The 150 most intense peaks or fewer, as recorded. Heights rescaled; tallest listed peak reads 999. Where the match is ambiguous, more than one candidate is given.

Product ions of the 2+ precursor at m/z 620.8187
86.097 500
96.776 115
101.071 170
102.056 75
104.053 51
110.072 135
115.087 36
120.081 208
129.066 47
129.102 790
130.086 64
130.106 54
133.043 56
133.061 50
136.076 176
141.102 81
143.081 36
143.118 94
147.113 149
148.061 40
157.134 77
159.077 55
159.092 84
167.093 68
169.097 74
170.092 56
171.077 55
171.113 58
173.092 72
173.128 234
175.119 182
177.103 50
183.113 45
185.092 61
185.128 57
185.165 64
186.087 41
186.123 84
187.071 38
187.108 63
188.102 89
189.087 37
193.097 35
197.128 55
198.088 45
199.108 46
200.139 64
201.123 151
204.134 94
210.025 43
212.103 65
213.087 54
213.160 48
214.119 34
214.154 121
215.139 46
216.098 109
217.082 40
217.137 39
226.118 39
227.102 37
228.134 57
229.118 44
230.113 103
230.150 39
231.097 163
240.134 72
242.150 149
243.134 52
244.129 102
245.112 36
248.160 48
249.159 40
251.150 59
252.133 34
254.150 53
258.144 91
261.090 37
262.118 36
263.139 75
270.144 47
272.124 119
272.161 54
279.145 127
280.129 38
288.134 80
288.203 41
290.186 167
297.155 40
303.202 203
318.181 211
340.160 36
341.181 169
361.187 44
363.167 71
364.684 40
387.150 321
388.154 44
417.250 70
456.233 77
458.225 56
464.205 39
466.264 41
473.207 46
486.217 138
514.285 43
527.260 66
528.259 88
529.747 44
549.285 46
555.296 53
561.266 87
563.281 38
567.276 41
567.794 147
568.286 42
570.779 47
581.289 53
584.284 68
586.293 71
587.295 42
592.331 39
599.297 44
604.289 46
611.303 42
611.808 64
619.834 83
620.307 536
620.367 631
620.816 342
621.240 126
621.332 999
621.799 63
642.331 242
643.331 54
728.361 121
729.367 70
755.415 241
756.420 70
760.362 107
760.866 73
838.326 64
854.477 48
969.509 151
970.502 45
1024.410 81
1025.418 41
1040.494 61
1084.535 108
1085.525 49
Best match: (cam)-VDDVISVSGHR
Conf.: good
Next best: none
PTMs: carbamidomethylation on the N-terminus
Formula: C51H85N17O19
Monoisotopic mass: 1239.6208 Da
Error: +1.7 ppm
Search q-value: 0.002
Observed mass: 1239.623 Da
Annotation: 86.097 -> imm(L/I); 110.072 -> imm(H); 129.102 -> a1; 130.106 -> a1+i; 175.119 -> y1; 244.129 -> a2; 272.124 -> b2; 387.150 -> b3; 388.154 -> b3+i; 456.233 -> y4; 458.225 -> a4; 486.217 -> b4; 555.296 -> y5; 581.289 -> b5-H2O; 599.297 -> b5; 611.808 -> prec-H2O(2+); 620.816 -> prec(2+); 642.331 -> y6; 643.331 -> y6+i; 755.415 -> y7; 756.420 -> y7+i; 854.477 -> y8; 969.509 -> y9; 1084.535 -> y10

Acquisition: Experimental condition: organism: Synechococcus; treatment: cyanophage infection. Proteins were digested with trypsin. Recorded with HCD fragmentation (instrument: Q Exactive).